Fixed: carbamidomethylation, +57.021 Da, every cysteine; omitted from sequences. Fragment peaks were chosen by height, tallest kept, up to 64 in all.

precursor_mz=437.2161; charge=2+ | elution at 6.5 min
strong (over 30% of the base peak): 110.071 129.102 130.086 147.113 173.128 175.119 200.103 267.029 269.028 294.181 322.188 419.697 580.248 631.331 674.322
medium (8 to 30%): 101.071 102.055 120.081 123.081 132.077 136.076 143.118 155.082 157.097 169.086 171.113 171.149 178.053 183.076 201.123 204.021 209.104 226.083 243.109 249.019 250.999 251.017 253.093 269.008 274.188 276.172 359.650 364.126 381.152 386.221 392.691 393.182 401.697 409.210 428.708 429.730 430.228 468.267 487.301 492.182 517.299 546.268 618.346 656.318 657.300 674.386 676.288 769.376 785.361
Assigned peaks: 101.07 Imm-Q | 110.07 Imm-H | 120.08 Imm-F | 129.10 y1-H2O | 130.09 y1-NH3 | 147.11 y1 | 183.08 b2-NH3 | 200.10 b2 | 276.17 y2-H2O | 294.18 y2 | 381.15 internal-QHD | 392.69 y6-H2O²⁺ | 393.18 y6-NH3²⁺ | 401.70 y6²⁺ | 409.21 y3 | 546.27 y4 | 580.25 b5 | 656.32 y5-H2O | 657.30 y5-NH3 | 674.32 y5 | 785.36 y6-NH3
Top candidate: AQQHDFK
How sure: very high, 99%
Alternatives: none in contention
Molecular formula: C38H56N12O12; Calculated monoisotopic mass: 872.4141 Da; Precursor error: +4.1 ppm; Backbone bonds with an ion: 6 of 6; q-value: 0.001; From protein: Adenosylhomocysteinase (ahcY, A0AA37BWN3); Species: Streptomyces albidoflavus

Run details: Digest: trypsin. Run on Orbitrap Exploris 480, fragmented with HCD.